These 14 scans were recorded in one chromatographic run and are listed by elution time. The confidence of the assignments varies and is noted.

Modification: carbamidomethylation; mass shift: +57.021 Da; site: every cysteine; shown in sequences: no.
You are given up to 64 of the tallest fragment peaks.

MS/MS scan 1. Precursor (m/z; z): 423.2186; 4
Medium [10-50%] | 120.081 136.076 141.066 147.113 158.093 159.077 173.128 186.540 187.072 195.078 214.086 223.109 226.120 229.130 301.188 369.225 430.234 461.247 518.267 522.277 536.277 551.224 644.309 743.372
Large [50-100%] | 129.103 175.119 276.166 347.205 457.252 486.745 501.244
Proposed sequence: AGSIKDRDEVTGNATR
Certainty: 0.90
Mass error: +0.7 ppm | Measured neutral mass: 1688.845 Da
Explained peaks:
141.07 internal TG-H2O
158.09 y1-NH3
159.08 internal TG
175.12 y1
276.17 y2
347.21 y3
461.25 y4
486.75 b9++
501.24 y5-NH3
518.27 y5
536.28 b10++

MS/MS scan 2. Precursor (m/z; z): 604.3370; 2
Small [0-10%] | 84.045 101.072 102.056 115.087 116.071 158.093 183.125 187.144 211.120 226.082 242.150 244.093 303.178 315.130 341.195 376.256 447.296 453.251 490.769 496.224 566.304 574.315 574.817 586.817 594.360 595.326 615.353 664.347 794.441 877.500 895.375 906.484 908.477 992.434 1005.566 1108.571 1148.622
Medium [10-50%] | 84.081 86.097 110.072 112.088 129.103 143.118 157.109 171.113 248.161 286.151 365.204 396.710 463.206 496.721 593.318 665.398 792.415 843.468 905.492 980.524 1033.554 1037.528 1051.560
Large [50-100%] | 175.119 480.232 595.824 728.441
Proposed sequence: RAHDLAQLQR
Certainty: 0.99
Mass error: +1.1 ppm | Measured neutral mass: 1206.659 Da
Explained peaks:
84.05 Q-NH3 immonium
86.10 L/I immonium
101.07 Q immonium
110.07 H immonium
112.09 R-NH3 immonium
157.11 y1-H2O
158.09 y1-NH3
175.12 y1
211.12 b2-NH3
242.15 internal QL
286.15 y2-NH3
303.18 y2
365.20 b3
396.71 b7++
453.25 b8++
463.21 b4-NH3
480.23 b4
490.77 y8++
593.32 b5
595.33 p-H2O++
595.82 p-NH3++
615.35 y5
664.35 b6
728.44 y6
792.42 b7
843.47 y7
877.50 a8
905.49 b8
980.52 y8
1033.55 b9
1051.56 y9

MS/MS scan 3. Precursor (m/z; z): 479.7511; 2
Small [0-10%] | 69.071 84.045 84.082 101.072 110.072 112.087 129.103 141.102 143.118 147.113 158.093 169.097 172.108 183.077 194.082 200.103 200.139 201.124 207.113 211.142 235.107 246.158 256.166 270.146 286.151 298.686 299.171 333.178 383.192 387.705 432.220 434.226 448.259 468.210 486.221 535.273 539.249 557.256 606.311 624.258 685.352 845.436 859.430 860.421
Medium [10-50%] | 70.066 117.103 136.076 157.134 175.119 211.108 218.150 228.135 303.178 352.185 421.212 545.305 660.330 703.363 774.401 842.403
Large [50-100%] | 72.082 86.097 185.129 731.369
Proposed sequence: VQADLEQR
Certainty: 0.99
Mass error: -0.3 ppm | Measured neutral mass: 957.488 Da
Explained peaks:
72.08 V immonium
84.05 E-H2O immonium
86.10 L/I immonium
101.07 Q immonium
112.09 R-NH3 immonium
158.09 y1-NH3
172.11 internal QA-CO
175.12 y1
200.10 internal QA
200.14 a2
211.11 b2-NH3
228.14 b2
286.15 y2-NH3
299.17 b3
303.18 y2
421.21 y7-H2O++
432.22 y3
486.22 internal DLEQ
545.31 y4
660.33 y5
731.37 y6
842.40 y7-NH3
859.43 y7

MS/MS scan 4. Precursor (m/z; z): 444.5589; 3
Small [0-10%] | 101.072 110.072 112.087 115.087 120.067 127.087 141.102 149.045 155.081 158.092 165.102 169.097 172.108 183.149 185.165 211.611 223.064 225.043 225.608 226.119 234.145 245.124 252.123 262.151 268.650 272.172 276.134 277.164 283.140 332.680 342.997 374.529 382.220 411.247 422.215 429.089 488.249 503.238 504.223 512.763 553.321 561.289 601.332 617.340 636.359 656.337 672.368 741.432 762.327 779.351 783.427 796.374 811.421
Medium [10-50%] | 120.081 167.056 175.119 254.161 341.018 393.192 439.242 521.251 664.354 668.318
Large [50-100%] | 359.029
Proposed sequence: RPQGPQFQMSR
Certainty: 0.99
Mass error: -1.2 ppm | Measured neutral mass: 1330.655 Da
Explained peaks:
101.07 Q immonium
112.09 R-NH3 immonium
120.08 F immonium
127.09 internal GP-CO
155.08 internal GP
158.09 y1-NH3
175.12 y1
211.61 b4-NH3++
226.12 internal PQ
245.12 y2-NH3
252.12 y4-H2O++
254.16 b2
262.15 y2
268.65 b5++
276.13 internal QF
283.14 internal PQG
332.68 b6++
382.22 b3
393.19 y3
411.25 a4
422.22 b4-NH3
439.24 b4
503.24 y4-H2O
504.22 y4-NH3
521.25 y4
636.36 a6
664.35 b6
668.32 y5
779.35 y6-NH3
783.43 a7
796.37 y6
811.42 b7

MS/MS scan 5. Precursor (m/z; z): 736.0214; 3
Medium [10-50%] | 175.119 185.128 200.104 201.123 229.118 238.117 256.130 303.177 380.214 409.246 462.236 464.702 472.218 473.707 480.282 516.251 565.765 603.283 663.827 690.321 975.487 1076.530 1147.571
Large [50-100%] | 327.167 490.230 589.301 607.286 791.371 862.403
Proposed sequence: DRDYHGTTIATLATSGQDQR
Certainty: 0.99
Mass error: +0.6 ppm | Measured neutral mass: 2205.042 Da
Explained peaks:
175.12 y1
185.13 internal IA
303.18 y2
464.70 b8-H2O++
473.71 b8++
565.77 b10++
603.28 y5
607.29 b11-H2O++
663.83 b12-H2O++
690.32 y6
791.37 y7
862.40 y8
975.49 y9
1076.53 y10
1147.57 y11

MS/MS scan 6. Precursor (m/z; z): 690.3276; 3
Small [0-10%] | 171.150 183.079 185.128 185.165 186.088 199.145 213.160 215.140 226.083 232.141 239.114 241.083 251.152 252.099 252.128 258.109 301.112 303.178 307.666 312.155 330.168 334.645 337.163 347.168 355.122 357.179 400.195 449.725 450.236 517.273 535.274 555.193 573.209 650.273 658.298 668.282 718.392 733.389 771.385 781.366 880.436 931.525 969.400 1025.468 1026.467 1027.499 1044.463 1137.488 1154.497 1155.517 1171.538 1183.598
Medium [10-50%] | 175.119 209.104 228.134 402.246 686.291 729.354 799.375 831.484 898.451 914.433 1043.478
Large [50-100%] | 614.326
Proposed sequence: HTSCSLLVQENADPDVQR
Certainty: 0.99
Mass error: -1.6 ppm | Measured neutral mass: 2067.961 Da
Explained peaks:
175.12 y1
185.17 internal LV-CO
186.09 internal NA
213.16 internal LV
228.13 internal VQ
239.11 b2
258.11 internal QE
301.11 internal NAD
303.18 y2
307.67 y5++
312.16 internal PDV
334.65 b6-H2O++
357.18 internal VQE
400.20 b7++
402.25 y3
449.73 b8++
517.27 y4
555.19 b5-H2O
573.21 b5
614.33 y5
658.30 a6
668.28 b6-H2O
686.29 b6
729.35 y6
771.39 a7
781.37 b7-H2O
799.38 b7
880.44 b8-H2O
898.45 b8
914.43 y8
1025.47 y9-H2O
1043.48 y9
1154.50 y10-NH3
1171.54 y10

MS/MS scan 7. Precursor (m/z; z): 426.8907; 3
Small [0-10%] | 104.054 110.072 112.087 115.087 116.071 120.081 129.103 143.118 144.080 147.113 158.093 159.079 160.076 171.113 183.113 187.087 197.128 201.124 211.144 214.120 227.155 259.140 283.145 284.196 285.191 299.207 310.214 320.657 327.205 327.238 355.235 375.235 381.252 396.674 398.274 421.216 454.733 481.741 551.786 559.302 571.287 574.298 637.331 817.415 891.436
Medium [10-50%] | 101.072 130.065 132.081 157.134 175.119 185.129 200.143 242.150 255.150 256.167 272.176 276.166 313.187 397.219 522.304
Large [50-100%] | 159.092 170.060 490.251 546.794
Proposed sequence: WLADRDFVTR
Certainty: 0.99
Mass error: -1.1 ppm | Measured neutral mass: 1277.650 Da
Explained peaks:
112.09 R-NH3 immonium
120.08 F immonium
157.13 internal LA-CO
158.09 y1-NH3
159.09 W immonium
175.12 y1
183.11 internal VT-H2O
185.13 internal LA
201.12 internal VT
259.14 y2-NH3
272.18 a2
276.17 y2
375.24 y3
397.22 y6++
421.22 p-NH3+++
454.73 y7++
481.74 y8-NH3++
490.25 y8++
522.30 y4
546.79 y9++
637.33 y5
891.44 y7-NH3

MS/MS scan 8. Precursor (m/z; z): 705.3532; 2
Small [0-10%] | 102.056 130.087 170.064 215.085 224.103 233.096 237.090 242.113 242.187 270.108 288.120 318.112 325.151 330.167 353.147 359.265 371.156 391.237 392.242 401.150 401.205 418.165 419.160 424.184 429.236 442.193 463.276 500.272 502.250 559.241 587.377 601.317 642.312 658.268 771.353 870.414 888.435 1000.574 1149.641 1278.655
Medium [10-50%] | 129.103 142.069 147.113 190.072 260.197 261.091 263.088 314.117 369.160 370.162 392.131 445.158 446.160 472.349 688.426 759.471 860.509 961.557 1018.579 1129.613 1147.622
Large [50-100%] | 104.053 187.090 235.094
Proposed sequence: MMEGTTATDLVLK
Certainty: 0.99
Mass error: -1.7 ppm | Measured neutral mass: 1408.692 Da
Explained peaks:
102.06 E immonium
104.05 M immonium
129.10 y1-H2O
130.09 y1-NH3
147.11 y1
233.10 internal ME-CO
235.09 a2
242.19 y2-H2O
260.20 y2
261.09 internal ME
263.09 b2
270.11 internal EGT-H2O
288.12 internal EGT
318.11 internal MEG
330.17 internal TDL
359.27 y3
392.13 b3
401.21 internal ATDL
419.16 internal MEGT
429.24 internal TDLV
472.35 y4
587.38 y5
688.43 y6
860.51 y8
961.56 y9
1000.57 y10-H2O
1018.58 y10
1129.61 y11-H2O
1147.62 y11
1278.66 y12

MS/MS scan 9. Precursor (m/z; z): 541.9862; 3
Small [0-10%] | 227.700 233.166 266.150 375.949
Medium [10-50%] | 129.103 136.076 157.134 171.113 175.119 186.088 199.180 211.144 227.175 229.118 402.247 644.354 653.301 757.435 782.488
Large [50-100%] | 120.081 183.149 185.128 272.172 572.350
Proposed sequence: LADALSVATPIGLGLGR
Certainty: 0.90
Mass error: +0.7 ppm | Measured neutral mass: 1622.937 Da
Explained peaks:
157.13 a2
175.12 y1
185.13 b2
402.25 y4
572.35 y6
782.49 y8

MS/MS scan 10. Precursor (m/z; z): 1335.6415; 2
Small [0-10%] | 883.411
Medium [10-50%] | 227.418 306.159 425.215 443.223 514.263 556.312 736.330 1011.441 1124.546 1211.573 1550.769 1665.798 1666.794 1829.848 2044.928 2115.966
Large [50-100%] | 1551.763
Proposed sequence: ITAGGGVASQYDPLESLQFTEAEMR
Certainty: 0.90
Mass error: +1.6 ppm | Measured neutral mass: 2669.268 Da
Explained peaks:
306.16 y2
556.31 b7
736.33 y6
883.41 y7
1011.44 y8
1124.55 y9
1211.57 y10
1550.77 y13
1665.80 y14

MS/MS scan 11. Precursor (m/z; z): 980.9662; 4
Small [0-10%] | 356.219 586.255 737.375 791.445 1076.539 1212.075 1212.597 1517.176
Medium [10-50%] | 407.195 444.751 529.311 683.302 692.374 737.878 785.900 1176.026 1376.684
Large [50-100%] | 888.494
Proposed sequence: IELFDGMAQMVHPDHIGAEGSDPPPDFEPVYPLSGR
Certainty: 0.60
Measured neutral mass: 3919.836 Da
Explained peaks:
356.22 b3
407.20 internal DPPP
444.75 y8++
529.31 y5
586.26 internal PPDFE
683.30 internal PPPDFE
692.37 y6
737.38 y13++
785.90 y14++
791.45 y7
888.49 y8
1176.03 b22++
1376.68 y12
1517.18 b28++

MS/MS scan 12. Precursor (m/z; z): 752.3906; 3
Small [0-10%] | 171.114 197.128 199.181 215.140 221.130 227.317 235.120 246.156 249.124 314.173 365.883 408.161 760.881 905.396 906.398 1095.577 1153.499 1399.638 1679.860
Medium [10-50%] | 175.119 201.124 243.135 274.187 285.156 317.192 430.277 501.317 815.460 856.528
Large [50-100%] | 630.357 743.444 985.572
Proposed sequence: FTPHPDGFANSVELIEAIAAR
Certainty: 0.99
Mass error: +5.2 ppm | Measured neutral mass: 2254.150 Da
Explained peaks:
175.12 y1
215.14 internal EL-CO
221.13 a2
235.12 internal PH
243.14 internal EL
246.16 y2
249.12 b2
314.17 internal IEA
317.19 y3
430.28 y4
501.32 y5
630.36 y6
743.44 y7
856.53 y8
985.57 y9
1153.50 b11-H2O
1399.64 b13

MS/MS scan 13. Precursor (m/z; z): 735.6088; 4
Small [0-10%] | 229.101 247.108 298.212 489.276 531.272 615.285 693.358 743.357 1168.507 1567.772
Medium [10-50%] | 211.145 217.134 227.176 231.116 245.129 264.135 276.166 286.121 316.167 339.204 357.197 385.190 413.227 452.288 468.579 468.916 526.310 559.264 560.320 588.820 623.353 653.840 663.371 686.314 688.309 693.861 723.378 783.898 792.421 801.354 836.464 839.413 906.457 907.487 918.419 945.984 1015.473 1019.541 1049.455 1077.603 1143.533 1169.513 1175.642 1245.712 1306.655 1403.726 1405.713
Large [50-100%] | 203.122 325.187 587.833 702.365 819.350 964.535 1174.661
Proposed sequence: MVPFAGWEMPVQYPMGVLNEHLHTR
Certainty: 0.99
Mass error: -0.7 ppm | Measured neutral mass: 2938.406 Da
Explained peaks:
203.12 a2
231.12 b2
276.17 y2
286.12 internal PMG
316.17 internal PFA
325.19 internal PVQ
385.19 internal PMGV
413.23 y3
468.58 y12+++
468.92 y12+++ isotope
526.31 y4
559.26 internal PFAGW
653.84 y11++
663.37 y5
688.31 internal PFAGWE
693.36 y12-H2O++
693.86 y12-H2O++ isotope
702.37 y12++
783.90 y13++
839.41 y14-NH3++
906.46 y7
918.42 b8
945.98 y16++
1019.54 y8
1049.46 b9
1403.73 y12

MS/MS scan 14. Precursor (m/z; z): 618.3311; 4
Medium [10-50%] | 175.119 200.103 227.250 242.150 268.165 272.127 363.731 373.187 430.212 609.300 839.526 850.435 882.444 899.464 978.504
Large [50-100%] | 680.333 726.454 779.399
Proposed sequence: LGVGVQGVAQAEAALQQAVAYAAER
Certainty: 0.90
Mass error: -0.9 ppm | Measured neutral mass: 2469.295 Da
Explained peaks:
175.12 y1
200.10 internal AQ
242.15 internal LQ
609.30 y5
680.33 y6
779.40 y7
850.44 y8
978.50 y9

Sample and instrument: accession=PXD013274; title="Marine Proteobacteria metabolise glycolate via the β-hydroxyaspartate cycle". The sample derives from Paracoccus denitrificans PD1222. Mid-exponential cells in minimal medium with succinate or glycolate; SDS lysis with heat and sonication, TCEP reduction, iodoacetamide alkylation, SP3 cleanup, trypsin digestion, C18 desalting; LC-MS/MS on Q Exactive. The sample: strain: PD1222; material: cells; time: mid-exponential phase; extract: SDS lysate, tryptic peptides (SP3). Digest: trypsin. Spectrometer: Q Exactive.